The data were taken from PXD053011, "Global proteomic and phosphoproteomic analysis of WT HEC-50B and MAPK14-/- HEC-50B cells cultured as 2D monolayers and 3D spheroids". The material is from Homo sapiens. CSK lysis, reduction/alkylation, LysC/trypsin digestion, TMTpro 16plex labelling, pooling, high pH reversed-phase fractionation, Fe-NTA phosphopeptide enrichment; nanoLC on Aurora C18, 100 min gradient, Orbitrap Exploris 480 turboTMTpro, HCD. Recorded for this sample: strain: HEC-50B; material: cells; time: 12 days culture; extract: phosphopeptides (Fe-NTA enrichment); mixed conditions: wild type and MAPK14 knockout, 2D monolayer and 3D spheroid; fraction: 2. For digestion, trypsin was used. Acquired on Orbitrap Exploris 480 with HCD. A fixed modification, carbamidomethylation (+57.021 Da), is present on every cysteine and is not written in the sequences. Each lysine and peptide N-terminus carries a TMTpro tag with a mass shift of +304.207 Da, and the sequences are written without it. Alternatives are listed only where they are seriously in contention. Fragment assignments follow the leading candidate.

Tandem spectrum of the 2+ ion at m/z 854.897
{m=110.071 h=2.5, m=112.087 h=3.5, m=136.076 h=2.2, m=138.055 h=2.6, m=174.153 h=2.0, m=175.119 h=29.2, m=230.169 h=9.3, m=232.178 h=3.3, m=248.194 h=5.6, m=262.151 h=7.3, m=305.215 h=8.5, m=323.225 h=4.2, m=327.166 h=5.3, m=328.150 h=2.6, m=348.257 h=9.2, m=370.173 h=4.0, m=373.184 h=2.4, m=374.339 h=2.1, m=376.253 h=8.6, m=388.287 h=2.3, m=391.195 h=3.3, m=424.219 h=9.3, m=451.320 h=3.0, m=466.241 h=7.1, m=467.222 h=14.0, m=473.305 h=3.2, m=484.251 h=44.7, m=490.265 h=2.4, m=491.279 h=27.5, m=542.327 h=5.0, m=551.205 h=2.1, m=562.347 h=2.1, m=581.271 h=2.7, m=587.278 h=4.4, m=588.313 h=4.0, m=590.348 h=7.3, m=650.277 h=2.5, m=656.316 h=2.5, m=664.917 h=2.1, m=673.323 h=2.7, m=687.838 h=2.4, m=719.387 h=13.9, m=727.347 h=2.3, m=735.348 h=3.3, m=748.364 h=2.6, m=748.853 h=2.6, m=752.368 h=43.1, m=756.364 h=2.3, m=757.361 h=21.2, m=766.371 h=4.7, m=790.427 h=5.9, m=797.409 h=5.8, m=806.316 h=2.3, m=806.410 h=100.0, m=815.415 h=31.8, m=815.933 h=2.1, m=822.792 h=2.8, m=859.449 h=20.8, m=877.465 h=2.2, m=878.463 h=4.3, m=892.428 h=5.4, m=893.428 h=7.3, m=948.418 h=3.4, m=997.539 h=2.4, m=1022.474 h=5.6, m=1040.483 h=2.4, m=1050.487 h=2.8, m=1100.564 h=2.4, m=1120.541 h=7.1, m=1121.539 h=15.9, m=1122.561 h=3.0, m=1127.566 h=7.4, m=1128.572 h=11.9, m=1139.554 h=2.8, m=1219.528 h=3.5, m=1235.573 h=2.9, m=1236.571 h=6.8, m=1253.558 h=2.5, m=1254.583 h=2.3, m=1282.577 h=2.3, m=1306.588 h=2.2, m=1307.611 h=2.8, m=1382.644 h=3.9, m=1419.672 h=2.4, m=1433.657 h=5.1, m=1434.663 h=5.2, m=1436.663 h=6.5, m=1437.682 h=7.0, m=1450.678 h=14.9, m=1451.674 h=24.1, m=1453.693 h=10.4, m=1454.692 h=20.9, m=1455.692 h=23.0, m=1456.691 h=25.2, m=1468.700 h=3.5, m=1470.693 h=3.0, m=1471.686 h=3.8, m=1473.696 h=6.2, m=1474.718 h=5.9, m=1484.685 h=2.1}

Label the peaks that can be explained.
y(4)+ = 484.251, y(7)+ = 752.368, y(1)+ = 175.119, b(2)+ = 491.279, b(6)-H3PO4+ = 859.449, y(4)-NH3+ = 467.222, b(4)+ = 719.387, a(1)+ = 348.257, b(1)+ = 376.253, whole tag = 305.215, b(9)-H3PO4+ = 1127.566, b(3)+ = 590.348, y(11)-H3PO4+ = 1120.541, y(4)-H2O+ = 466.241, b(5)+ = 790.427, y(9)-H3PO4+ = 892.428, y(3)-NH3+ = 370.173, imm. R-NH3 = 112.087, y(7)-NH3+ = 735.348, y(12)-H3PO4+ = 1235.573, y(5)-NH3+ = 581.271, a(3)+ = 562.347

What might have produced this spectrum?
ADVEAS(ph)PGNPPDR [very strong, 99%]

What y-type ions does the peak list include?
y1, y4 and y7.

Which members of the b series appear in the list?
b1, b2, b3, b4 and b5.

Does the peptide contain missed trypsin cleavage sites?
Missed cleavages: none.

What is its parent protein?
Transmembrane protein 51 (TMEM51, Q9NW97), residues 177 to 189.